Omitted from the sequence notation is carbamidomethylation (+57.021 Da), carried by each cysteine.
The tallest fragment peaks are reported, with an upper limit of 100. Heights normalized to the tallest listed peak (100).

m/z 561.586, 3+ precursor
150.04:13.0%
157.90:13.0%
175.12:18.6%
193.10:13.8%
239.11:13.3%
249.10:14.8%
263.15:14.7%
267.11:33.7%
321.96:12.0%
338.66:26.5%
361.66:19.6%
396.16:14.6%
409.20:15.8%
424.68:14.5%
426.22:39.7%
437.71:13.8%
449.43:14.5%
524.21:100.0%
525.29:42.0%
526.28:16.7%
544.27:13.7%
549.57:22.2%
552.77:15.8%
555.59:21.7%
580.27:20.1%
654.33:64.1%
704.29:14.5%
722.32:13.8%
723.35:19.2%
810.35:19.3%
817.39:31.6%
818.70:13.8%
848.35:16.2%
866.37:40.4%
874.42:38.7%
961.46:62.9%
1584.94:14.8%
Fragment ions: {"175.12": "y1 +R", "426.22": "y3 +HN", "525.29": "y4 +V", "263.15": "y4++", "654.33": "y5 +E", "817.39": "y6 +Y", "409.20": "y6++", "874.42": "y7 +G", "437.71": "y7++", "961.46": "y8 +S", "580.27": "y10++ +PT", "267.11": "b2 +HE", "524.21": "b4 +EQ", "722.32": "b6 +PT", "361.66": "b6++", "866.37": "b8 +SG", "249.10": "b2-H2O", "704.29": "b6-H2O", "396.16": "b7-H2O++", "848.35": "b8-H2O", "424.68": "b8-H2O++", "239.11": "a2", "555.59": "precursor-H2O+++"}
Possible peptides:
1. HEEQPTSGYEVHNR (99%)
Modifications: none | Chemical formula: C70H103N23O26 | Bond coverage: 9 of 13 | Order not fixed by the main ion series: H1-E2, E3-Q4, P5-T6, H12-N13

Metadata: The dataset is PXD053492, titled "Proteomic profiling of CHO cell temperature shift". Biological source: Cricetulus griseus. Sample conditions: strain: CHO-K1 (monoclonal antibody producing); material: cells; medium: SFM-II; treatment: temperature shift to 31 °C. The proteins underwent trypsin digestion. Setup: Orbitrap Eclipse, HCD.